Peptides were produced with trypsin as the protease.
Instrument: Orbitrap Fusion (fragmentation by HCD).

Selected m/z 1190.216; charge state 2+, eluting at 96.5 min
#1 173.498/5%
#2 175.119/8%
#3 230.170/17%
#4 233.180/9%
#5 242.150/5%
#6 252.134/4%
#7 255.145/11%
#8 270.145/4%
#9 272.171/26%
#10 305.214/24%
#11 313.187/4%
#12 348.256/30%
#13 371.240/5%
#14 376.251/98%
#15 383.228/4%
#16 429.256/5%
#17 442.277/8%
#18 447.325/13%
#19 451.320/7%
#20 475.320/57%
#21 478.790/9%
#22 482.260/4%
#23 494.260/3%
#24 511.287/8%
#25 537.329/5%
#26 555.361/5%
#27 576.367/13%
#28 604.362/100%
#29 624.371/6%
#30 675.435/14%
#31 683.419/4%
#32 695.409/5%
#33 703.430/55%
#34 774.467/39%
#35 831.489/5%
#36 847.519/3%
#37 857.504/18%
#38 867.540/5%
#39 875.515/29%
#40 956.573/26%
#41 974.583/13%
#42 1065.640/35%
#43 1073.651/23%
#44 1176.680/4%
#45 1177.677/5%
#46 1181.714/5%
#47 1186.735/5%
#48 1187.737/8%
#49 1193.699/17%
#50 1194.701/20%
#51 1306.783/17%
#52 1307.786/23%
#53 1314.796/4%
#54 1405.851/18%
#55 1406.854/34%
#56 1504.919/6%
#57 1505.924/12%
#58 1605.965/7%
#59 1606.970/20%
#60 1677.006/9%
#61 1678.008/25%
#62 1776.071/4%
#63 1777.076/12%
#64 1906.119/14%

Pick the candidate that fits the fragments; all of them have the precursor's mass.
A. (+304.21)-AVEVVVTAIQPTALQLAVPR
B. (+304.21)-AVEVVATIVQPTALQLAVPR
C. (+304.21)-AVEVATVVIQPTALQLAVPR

Best fit: C
Count of matched b and y ions: 19 for A, 19 for B and 25 for C.

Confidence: near certain
Fragment annotation: 175.119 [y1+]; 242.150 [int(IQ)]; 252.134 [int(PTA-H2O)]; 255.145 [y2-NH3+]; 270.145 [int(PTA)]; 272.171 [y2+]; 305.214 [intact tag]; 313.187 [int(ALQ)]; 348.256 [a1+]; 371.240 [y3+]; 376.251 [b1+]; 383.228 [int(PTAL)]; 442.277 [y4+]; 447.325 [a2+]; 475.320 [b2+]; 511.287 [int(PTALQ)]; 555.361 [y5+]; 576.367 [a3+]; 604.362 [b3+]; 624.371 [int(PTALQL)]; 675.435 [a4+]; 683.419 [y6+]; 703.430 [b4+]; 774.467 [b5+]; 847.519 [a6+]; 857.504 [b6-H2O+]; 867.540 [y8+]; 875.515 [b6+]; 956.573 [b7-H2O+]; 974.583 [b7+]; 1065.640 [y10+]; 1073.651 [b8+]; 1176.680 [y11-NH3+]; 1177.677 [y11-NH3+ isotope]; 1181.714 [precursor-NH3++]; 1186.735 [b9+]; 1187.737 [b9+ isotope]; 1193.699 [y11+]; 1194.701 [y11+ isotope]; 1306.783 [y12+]; 1307.786 [y12+ isotope]; 1314.796 [b10+]; 1405.851 [y13+]; 1504.919 [y14+]; 1605.965 [y15+]; 1677.006 [y16+]; 1776.071 [y17+]